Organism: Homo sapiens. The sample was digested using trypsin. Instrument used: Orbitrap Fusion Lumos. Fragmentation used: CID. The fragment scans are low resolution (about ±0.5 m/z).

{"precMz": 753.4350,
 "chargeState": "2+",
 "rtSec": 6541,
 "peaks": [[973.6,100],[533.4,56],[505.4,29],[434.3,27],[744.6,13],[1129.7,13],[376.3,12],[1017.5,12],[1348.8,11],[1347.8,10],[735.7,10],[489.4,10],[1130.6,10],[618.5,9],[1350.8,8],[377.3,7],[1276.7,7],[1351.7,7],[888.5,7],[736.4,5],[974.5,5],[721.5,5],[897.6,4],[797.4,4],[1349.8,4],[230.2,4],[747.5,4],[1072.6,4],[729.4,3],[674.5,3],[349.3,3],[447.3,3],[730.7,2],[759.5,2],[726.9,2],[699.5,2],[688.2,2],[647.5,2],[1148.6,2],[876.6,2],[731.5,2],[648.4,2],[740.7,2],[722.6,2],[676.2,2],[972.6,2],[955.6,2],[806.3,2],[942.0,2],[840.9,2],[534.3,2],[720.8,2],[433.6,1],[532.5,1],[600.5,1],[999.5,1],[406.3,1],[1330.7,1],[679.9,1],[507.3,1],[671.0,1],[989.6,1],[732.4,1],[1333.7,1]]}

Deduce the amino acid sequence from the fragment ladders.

The precursor ion (m/z 753.4350, charge 2+) has a neutral mass of 1504.855 Da.

y ions in order from the C-terminus, measured from water plus a proton (19.018):
y1 376.3: +357.3 = K(+229.16)
y2 489.4: +113.1 = L/I
y3 618.5: +129.1 = E
y4 747.5: +129.0 = E
y6 973.6: +226.1 = a gap that fits E + P, or L/I + L/I (order open)
y7 1072.6: +99.0 = V
y8 1129.7: +57.1 = G
Mass difference, last y ion to MH+: 376.2 = F with the terminal +229.16

b ions: N-terminus first, starting mass one proton (1.007):
b1 377.3: +376.3 = F with the terminal +229.16
b2 434.3: +57.0 = G
b3 533.4: +99.1 = V
b5 759.5: +226.1 = a gap that fits E + P, or L/I + L/I (order open)
b6 888.5: +129.0 = E
b7 1017.5: +129.0 = E
MH+ minus water minus the last b ion: 470.4 = a gap that fits K(+229.16) + L/I (order open)

Result: (+229.16)-FGV<226.1>EELK(+229.16), incomplete where a mass is shown. L = Leu or Ile.

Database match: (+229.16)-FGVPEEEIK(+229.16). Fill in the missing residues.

226.1 Da is PE, whose residues add up to 226.095.
The peptide's calculated mass is 1504.854 Da.

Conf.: 99%
Fragment assignments:
376.3	y1
489.4	y2
618.5	y3
747.5	y4
973.6	y6
1072.6	y7
1129.7	y8
377.3	b1
434.3	b2
533.4	b3
759.5	b5
888.5	b6
1017.5	b7
729.4	y4-H2O
349.3	a1
406.3	a2
505.4	a3
744.6	precursor-H2O++
534.3	b3 13C
974.5	y6 13C